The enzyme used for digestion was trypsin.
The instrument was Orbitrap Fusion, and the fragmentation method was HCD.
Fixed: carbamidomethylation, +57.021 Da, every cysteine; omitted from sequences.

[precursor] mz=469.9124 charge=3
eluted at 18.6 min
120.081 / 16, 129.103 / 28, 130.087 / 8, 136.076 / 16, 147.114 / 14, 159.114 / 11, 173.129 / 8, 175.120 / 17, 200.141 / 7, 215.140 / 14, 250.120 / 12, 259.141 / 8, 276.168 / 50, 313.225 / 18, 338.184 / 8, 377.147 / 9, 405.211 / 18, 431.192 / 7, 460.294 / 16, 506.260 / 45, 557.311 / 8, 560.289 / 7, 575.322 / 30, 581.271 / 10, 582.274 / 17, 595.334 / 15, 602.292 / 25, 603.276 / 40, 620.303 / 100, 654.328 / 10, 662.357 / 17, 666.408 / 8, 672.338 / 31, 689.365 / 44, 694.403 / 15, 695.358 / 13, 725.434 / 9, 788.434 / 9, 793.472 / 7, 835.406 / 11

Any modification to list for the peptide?
None.

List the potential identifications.
KAIFDNVNTETR [almost certain]

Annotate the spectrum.
120.081: imm(F)
175.120: y1+
200.141: b2+
259.141: y2-NH3+
276.168: y2+
313.225: b3+
377.147: int. FDN
405.211: y3+
460.294: b4+
506.260: y4+
557.311: b5-H2O+
575.322: b5+
602.292: y5-H2O+
603.276: y5-NH3+
620.303: y5+
672.338: b6-NH3+
689.365: b6+
788.434: b7+

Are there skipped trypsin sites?
1, after K1.

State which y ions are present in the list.
y1, y2, y3, y4 and y5.